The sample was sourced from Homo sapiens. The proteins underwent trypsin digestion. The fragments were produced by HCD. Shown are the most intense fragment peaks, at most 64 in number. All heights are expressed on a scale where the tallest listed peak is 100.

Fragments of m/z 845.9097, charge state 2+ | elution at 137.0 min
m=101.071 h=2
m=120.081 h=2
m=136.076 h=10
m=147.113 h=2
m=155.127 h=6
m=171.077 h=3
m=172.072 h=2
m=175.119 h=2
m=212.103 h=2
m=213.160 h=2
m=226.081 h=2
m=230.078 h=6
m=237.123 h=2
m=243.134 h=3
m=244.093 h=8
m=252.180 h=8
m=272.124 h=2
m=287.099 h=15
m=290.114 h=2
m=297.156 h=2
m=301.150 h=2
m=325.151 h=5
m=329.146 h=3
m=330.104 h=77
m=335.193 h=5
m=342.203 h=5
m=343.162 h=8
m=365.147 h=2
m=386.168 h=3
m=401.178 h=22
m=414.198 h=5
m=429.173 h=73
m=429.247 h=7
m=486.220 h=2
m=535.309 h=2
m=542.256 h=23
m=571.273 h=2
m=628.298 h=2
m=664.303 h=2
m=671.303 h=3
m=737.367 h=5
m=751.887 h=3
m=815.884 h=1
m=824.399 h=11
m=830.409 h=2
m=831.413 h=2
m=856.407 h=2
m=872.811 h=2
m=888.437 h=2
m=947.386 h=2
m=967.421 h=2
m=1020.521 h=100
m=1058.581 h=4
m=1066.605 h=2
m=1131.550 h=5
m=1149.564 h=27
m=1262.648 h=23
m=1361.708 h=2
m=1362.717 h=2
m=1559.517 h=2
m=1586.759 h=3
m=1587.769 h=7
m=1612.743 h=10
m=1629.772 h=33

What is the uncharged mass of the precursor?
First m/z − 1.00728, then × 2: 1689.805 Da.

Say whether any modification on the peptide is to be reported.
Yes, this peptide has carbamylation on the N-terminus.

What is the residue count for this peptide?
The peptide is 17 residues long.

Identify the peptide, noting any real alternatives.
[+43.0058]-GGGDVLEPVSSDSLSTK
Confidence in the match: 99%
Close rivals: nothing close

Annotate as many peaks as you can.
1020.521: y_10+
330.104: b_4+
429.173: b_5+
1149.564: y_11+
1262.648: y_12+
542.256: b_6+
401.178: a_5+
824.399: y_8+
230.078: internal GGD
1131.550: y_11-H2O+
737.367: y_7+
342.203: internal VLE
335.193: y_3+
329.146: internal GGDV
243.134: internal LE
671.303: b_7+
147.113: y_1+
535.309: y_5+
213.160: internal VL
272.124: internal GDV
1362.717: y_13+ isotope
1361.708: y_13+
486.220: internal PVSSD

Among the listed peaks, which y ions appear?
y1, y3, y5, y7, y8, y10, y11, y12 and y13.

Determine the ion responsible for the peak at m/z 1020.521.
The signal at m/z 1020.521 corresponds to y_10+, namely the last 10 residues (PVSSDSLSTK), charge 1+.

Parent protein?
WD repeat-containing protein 44 (WDR44, Q5JSH3), residues 185 to 201.